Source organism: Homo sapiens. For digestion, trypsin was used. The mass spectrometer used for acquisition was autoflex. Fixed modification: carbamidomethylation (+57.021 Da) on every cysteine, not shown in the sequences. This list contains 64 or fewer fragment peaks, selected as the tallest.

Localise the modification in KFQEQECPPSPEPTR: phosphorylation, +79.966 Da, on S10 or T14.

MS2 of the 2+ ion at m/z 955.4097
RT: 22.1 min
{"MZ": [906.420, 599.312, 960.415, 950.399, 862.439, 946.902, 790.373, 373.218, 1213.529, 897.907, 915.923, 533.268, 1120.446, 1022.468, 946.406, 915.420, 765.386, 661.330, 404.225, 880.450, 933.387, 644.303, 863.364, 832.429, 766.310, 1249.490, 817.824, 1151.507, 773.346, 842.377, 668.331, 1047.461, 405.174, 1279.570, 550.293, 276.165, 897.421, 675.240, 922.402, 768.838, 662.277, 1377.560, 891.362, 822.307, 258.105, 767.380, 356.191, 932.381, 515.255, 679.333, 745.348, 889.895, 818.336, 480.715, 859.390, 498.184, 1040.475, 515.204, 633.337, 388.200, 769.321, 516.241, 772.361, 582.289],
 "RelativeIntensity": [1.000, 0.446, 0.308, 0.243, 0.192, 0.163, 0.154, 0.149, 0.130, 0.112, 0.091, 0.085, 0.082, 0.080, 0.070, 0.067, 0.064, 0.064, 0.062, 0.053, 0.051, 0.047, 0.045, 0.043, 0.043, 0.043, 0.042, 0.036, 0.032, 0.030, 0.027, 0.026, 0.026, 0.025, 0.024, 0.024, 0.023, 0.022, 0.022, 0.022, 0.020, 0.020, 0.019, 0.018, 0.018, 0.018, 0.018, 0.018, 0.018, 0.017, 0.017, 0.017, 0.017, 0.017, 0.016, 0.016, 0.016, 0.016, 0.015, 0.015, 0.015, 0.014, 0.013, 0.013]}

ion(s): y3 at 373.218 and y5 at 599.312 | fits: S10 | does not fit: T14. The residue carrying it is S10: KFQEQECPPS(ph)PEPTR.

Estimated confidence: confident
Matched peaks: 906.420 is prec-H3PO4^2, 599.312 is y5, 960.415 is y8, 950.399 is b7, 862.439 is y8-H3PO4, 946.902 is prec-NH3^2, 790.373 is b6, 373.218 is y3, 1213.529 is b10-H3PO4, 533.268 is b4, 1120.446 is y9, 1022.468 is y9-H3PO4, 946.406 is prec-H2O^2, 765.386 is y7-H3PO4, 661.330 is b5, 404.225 is b3, 933.387 is b7-NH3, 644.303 is b5-NH3, 863.364 is y7, 766.310 is y6, 1249.490 is y10, 817.824 is b13^2, 1151.507 is y10-H3PO4, 773.346 is b6-NH3, 842.377 is y14-H3PO4^2, 668.331 is y6-H3PO4, 1047.461 is b8, 405.174 is internal-FQE, 1279.570 is y11-H3PO4, 276.165 is b2, 922.402 is a7, 768.838 is b13-H3PO4^2, 1377.560 is y11, 891.362 is y14^2, 258.105 is internal-QE, 356.191 is y3-NH3, 932.381 is b7-H2O, 515.255 is b4-H2O, 480.715 is y8^2, 515.204 is internal-QEQE, 633.337 is a5, 516.241 is b4-NH3, 772.361 is b6-H2O, 582.289 is y5-NH3